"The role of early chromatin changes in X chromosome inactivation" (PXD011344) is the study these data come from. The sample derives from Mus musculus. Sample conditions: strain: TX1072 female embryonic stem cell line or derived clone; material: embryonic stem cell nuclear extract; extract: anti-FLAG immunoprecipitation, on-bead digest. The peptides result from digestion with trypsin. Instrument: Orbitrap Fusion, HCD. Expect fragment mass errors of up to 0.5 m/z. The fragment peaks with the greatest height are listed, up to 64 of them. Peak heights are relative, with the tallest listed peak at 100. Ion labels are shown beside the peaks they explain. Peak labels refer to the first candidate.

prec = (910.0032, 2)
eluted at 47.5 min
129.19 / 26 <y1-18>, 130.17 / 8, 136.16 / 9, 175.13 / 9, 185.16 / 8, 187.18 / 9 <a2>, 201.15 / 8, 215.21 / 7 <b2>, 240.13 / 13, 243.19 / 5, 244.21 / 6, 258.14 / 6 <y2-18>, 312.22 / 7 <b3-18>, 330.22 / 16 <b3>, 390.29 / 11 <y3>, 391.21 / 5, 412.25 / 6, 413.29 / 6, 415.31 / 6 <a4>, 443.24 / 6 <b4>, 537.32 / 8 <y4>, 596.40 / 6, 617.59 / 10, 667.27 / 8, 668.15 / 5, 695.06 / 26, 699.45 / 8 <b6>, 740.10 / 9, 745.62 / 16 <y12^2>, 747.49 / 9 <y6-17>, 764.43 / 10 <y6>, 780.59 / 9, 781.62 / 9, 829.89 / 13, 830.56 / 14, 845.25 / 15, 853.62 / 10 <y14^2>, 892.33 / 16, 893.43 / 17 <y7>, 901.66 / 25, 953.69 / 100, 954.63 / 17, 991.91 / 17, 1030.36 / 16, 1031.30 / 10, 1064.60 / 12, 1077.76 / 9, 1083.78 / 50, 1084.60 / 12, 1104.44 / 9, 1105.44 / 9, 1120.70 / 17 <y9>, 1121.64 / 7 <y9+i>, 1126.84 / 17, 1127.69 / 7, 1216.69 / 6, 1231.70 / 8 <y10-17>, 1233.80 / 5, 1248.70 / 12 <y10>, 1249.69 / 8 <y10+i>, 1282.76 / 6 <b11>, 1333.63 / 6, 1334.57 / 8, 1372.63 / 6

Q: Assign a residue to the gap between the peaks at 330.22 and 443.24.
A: The separation is 113.02, consistent with leucine or isoleucine (L/I) at residue mass 113.08.

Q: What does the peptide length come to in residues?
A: Its length is 15 residues.

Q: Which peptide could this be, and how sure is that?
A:
* ITDLKQKVENLFNEK [99%]

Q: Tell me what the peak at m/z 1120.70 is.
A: mz=1120.70; ion=y9; description=the last 9 residues (KVENLFNEK), charge 1+